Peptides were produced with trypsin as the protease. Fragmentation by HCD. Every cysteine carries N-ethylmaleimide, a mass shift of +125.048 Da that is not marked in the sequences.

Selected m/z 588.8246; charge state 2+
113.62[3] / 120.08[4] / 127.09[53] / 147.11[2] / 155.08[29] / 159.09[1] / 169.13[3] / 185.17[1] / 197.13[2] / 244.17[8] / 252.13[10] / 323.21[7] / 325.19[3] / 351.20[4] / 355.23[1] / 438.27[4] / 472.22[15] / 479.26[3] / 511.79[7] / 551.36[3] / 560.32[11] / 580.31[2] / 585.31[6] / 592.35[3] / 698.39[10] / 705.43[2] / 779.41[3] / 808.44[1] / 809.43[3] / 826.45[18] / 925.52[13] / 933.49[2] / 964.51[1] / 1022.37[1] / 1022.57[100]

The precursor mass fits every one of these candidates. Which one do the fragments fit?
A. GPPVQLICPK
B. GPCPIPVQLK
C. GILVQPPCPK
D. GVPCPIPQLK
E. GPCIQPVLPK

It is A, GPPVQLICPK.

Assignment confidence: very high, 99%
Ion assignments: 127.09 = a2; 147.11 = y1; 155.08 = b2; 169.13 = internal PV-CO; 197.13 = internal PV; 244.17 = y2; 252.13 = b3; 323.21 = a4; 325.19 = internal PVQ; 351.20 = b4; 355.23 = internal QLI; 438.27 = internal PVQL; 472.22 = y3; 479.26 = b5; 511.79 = y8^2; 551.36 = internal PVQLI; 560.32 = y9^2; 580.31 = precursor-NH3^2; 585.31 = y4; 592.35 = b6; 698.39 = y5; 705.43 = b7; 779.41 = internal PVQLIC; 809.43 = y6-NH3; 826.45 = y6; 925.52 = y7; 933.49 = b8; 1022.57 = y8